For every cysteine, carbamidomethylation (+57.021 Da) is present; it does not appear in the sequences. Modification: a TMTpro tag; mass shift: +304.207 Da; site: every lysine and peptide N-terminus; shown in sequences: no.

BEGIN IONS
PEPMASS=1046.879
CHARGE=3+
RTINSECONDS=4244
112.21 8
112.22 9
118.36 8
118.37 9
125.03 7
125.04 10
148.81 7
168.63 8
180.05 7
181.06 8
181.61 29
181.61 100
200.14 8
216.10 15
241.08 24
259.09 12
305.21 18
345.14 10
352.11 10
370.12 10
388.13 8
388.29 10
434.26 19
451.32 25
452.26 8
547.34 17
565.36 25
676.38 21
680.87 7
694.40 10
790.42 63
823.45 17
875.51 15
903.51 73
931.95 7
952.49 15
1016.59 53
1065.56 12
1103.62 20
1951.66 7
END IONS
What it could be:
1. ELENLLSQEEEENIVLEEENK [confident]
Mods: only the fixed ones
Calculated mass: 3137.6113 Da
Matched intensity: 64%
Cleavages seen: 13 of 20
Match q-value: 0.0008
Protein: Golgin subfamily B member 1 (GOLGB1, Q14789)
Species: Homo sapiens
Assigned peaks: 216.10 -> int. SQ, 241.08 -> int. EE-H2O, 259.09 -> int. EE, 305.21 -> intact tag, 345.14 -> int. SQE, 370.12 -> int. EEE-H2O, 388.13 -> int. EEE, 434.26 -> b1, 451.32 -> y1, 547.34 -> b2, 565.36 -> y2, 676.38 -> b3, 694.40 -> y3, 790.42 -> b4, 823.45 -> y4, 875.51 -> a5, 903.51 -> b5, 952.49 -> y5, 1016.59 -> b6, 1065.56 -> y6, 1103.62 -> b7

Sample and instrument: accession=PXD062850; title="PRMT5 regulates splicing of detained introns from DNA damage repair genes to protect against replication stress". Taxonomy: Homo sapiens. Experimental condition: material: Merkel cell carcinoma cells. Proteolysis was carried out with trypsin. Data were collected with HCD fragmentation on Orbitrap Eclipse.